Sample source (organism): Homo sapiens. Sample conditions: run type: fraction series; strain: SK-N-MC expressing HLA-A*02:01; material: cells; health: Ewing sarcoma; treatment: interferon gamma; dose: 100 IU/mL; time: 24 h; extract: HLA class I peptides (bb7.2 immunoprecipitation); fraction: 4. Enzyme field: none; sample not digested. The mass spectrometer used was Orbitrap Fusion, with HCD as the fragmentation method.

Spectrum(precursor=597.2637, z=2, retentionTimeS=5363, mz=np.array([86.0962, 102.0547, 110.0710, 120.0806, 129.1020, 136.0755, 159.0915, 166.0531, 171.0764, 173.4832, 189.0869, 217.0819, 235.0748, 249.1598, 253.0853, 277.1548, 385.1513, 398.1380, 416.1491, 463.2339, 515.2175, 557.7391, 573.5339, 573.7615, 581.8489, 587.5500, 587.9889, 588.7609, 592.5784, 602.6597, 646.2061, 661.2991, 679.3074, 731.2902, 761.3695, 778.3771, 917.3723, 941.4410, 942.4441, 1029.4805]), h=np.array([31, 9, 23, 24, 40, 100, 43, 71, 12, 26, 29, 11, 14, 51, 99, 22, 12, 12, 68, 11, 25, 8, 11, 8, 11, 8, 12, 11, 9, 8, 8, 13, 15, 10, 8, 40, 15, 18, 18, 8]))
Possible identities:
  YLWSEVYSM[Oxidation]	high, 99%
Modified residues: oxidation on M9
Calculated mass: 1192.5111 Da
Precursor mass error: +1.5 ppm
Intensity explained: 75%
Bonds covered: 6 of 8
Protein: Thimet oligopeptidase (THOP1, P52888)
Observed mass: 1192.513 Da
Matched peaks: y1 +M[Oxidation] = 166.0531 | y2 +S = 253.0853 | y3 +Y = 416.1491 | y4 +V = 515.2175 | y6 +SE = 731.2902 | y7 +W = 917.3723 | b2 +YL = 277.1548 | b3 +W = 463.2339 | b5 +SE = 679.3074 | b6 +V = 778.3771 | b7 +Y = 941.4410 | y2-CH4SO = 189.0869 | y2-H2O = 235.0748 | y3-H2O = 398.1380 | b5-H2O = 661.2991 | a2 = 249.1598 | int(SE) = 217.0819 | imm(L/I) = 86.0962 | imm(E) = 102.0547 | imm(Y) = 136.0755 | imm(W) = 159.0915 | b7 isotope = 942.4441